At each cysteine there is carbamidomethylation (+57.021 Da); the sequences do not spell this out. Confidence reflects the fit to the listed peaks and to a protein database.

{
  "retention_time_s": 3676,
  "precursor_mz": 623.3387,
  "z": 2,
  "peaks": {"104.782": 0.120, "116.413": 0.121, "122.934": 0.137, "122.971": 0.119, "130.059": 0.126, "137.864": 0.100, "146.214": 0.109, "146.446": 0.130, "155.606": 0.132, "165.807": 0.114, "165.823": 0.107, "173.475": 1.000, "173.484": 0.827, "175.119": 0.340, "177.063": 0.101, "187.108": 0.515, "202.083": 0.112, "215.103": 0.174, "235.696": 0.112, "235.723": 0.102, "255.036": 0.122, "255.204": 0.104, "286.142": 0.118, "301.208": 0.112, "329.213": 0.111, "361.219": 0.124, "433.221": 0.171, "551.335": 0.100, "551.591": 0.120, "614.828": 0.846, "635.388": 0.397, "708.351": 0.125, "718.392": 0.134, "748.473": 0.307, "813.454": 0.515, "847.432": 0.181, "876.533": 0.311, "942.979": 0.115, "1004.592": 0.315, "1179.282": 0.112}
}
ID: RFEPNLQSVR, probable
PTMs: none
Elemental formula: C54H88N18O16
Bonds covered: 3 of 9
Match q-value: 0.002
Protein: Large ribosomal subunit protein bL28 (rpmB, Q72CS2)
Location: 28-37
Stretches of unproven order: R1-E3, P4-Q7, S8-V9
Annotated peaks:
- p-NH3++, 614.828
- y7, 813.454
- y1, 175.119
- b3, 433.221
- y3, 361.219

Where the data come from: The sample under study is from Nitratidesulfovibrio vulgaris str. Hildenborough. For digestion, trypsin was used. Note that the data were acquired on Orbitrap Fusion with HCD fragmentation.